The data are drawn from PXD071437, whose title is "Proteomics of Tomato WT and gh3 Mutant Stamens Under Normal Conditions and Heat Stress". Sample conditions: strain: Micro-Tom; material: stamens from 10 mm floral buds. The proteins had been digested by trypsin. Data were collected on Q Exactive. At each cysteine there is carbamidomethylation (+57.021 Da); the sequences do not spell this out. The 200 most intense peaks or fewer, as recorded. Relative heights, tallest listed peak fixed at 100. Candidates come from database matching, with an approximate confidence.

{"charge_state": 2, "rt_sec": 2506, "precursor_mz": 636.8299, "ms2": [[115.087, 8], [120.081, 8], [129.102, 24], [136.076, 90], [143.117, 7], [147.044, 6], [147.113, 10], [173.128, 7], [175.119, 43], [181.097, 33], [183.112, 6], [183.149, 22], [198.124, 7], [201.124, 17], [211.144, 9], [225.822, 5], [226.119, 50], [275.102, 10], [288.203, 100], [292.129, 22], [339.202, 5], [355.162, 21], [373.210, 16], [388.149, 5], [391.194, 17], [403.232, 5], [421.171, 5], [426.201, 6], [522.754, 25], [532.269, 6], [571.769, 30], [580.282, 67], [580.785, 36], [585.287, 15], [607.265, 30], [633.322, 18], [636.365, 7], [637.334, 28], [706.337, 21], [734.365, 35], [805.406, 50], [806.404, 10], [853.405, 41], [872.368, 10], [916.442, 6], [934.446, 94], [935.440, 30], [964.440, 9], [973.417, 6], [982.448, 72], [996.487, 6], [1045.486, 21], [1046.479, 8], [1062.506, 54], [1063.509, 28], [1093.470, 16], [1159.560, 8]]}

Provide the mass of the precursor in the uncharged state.
1271.645 Da [(m/z − 1.00728) × 2].

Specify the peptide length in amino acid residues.
Peptide length = 11 residues.

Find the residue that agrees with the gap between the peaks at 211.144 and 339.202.
The residue mass of glutamine (Q) is 128.059, which matches the gap of 128.058.

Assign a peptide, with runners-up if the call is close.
{"LPQEATTEDLR": 0.90}

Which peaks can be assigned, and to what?
175.119 y1, 183.149 a2, 198.124 internal-PQ-28, 211.144 b2, 226.119 internal-PQ, 288.203 y2, 339.202 b3, 355.162 internal-PQE, 403.232 y3, 426.201 internal-PQEA, 522.754 y9-18^2, 532.269 y4, 571.769 y10-17^2, 580.282 y10^2, 580.785 y10^2+i, 633.322 y5, 734.365 y6, 805.406 y7, 806.404 y7+i, 916.442 y8-18, 934.446 y8, 1045.486 y9-17, 1062.506 y9, 1063.509 y9+i, 1159.560 y10
Likely interfering peptide: YQEFVTDSER/2 at m/z 637.29, with 292.129 b2, 391.194 y3, 421.171 b3, 607.265 y5, 706.337 y6, 853.405 y7, 982.448 y8